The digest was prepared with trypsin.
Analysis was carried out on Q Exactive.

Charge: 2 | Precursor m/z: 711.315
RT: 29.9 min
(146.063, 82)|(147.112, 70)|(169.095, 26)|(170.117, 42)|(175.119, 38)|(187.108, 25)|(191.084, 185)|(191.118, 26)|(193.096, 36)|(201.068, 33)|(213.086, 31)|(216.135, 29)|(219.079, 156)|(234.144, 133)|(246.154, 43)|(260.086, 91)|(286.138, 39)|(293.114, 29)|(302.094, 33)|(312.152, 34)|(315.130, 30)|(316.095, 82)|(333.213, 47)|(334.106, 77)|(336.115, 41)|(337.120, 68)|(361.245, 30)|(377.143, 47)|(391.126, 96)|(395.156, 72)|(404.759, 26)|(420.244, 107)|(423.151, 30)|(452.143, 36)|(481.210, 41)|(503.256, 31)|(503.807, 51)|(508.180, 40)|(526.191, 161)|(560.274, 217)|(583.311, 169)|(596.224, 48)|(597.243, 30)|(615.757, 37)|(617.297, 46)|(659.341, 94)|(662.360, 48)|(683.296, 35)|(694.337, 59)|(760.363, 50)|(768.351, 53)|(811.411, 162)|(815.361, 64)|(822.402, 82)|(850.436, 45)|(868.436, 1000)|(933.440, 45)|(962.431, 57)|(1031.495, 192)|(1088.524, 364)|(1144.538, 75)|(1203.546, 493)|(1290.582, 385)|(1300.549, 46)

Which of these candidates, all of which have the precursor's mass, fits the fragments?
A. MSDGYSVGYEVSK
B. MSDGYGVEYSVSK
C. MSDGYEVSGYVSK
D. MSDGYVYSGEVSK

MSDGYGVEYSVSK, choice B. Matched ions (b and y): 11 for A, 14 for B, 11 for C and 11 for D.

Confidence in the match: almost certain, 99%
Assignments:
* 147.112 = y1
* 234.144 = y2
* 333.213 = y3
* 420.244 = y4
* 583.311 = y5
* 811.411 = y7
* 868.436 = y8
* 1031.495 = y9
* 1088.524 = y10
* 1203.546 = y11
* 1290.582 = y12
* 219.079 = b2
* 334.106 = b3
* 391.126 = b4
* 216.135 = y2-18
* 694.337 = y6-18
* 850.436 = y8-18
* 201.068 = b2-18
* 316.095 = b3-18
* 191.084 = a2
* 169.095 = internal SV-18
* 187.108 = internal SV
* 260.086 = internal SDG
* 286.138 = internal GVE
* 293.114 = internal EY
* 336.115 = internal DGY
* 423.151 = internal SDGY